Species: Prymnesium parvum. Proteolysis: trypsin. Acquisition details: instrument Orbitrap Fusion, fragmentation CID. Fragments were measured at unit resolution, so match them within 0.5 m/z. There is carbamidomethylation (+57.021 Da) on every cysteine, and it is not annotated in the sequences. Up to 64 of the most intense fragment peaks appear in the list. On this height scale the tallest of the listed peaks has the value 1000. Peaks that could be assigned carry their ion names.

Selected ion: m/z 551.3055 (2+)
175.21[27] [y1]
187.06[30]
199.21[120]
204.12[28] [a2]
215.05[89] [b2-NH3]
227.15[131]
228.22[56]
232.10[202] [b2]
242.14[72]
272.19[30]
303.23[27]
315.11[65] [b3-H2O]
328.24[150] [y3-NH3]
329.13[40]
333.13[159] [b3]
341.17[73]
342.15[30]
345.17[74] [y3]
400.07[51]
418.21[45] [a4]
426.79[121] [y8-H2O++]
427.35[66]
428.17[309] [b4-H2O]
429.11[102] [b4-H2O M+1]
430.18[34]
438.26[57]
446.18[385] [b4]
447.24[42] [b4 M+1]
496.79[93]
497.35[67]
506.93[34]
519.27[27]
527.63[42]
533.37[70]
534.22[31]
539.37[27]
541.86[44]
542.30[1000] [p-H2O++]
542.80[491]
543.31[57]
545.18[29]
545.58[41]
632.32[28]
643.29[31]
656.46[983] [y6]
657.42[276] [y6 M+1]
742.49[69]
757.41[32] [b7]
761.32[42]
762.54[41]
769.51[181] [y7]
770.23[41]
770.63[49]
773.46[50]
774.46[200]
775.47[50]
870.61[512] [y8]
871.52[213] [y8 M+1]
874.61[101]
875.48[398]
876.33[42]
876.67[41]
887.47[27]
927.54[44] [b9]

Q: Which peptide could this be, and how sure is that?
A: ACTLPITGLR
Confidence: 99%

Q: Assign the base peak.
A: m/z 542.30 is identified as p-H2O++, representing the whole peptide after loss of water.